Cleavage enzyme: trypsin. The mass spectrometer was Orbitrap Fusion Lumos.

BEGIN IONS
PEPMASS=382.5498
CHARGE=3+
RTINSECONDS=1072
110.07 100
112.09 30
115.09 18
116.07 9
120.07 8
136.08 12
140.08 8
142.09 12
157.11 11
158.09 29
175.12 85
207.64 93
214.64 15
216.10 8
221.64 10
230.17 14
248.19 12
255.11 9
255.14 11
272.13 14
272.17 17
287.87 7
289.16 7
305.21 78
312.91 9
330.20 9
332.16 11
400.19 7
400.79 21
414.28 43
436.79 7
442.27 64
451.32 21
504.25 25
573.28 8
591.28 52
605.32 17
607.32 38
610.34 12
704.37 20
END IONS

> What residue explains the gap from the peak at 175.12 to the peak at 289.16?
The spacing of 114.04 matches asparagine (N), whose residue mass is 114.04.

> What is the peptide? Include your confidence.
(tmtpro)-HLSSQNR
P(correct): 99%
Alternatives: nothing close

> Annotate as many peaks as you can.
110.07 is Imm-H; 112.09 is Imm-R-NH3; 157.11 is y1-H2O; 158.09 is y1-NH3; 175.12 is y1; 216.10 is SQ internal; 221.64 is b1^2+; 272.13 is y2-NH3; 289.16 is y2; 305.21 is tag ion; 400.19 is y3-NH3; 414.28 is a1; 442.27 is b1; 504.25 is y4; 573.28 is y5-H2O; 591.28 is y5; 704.37 is y6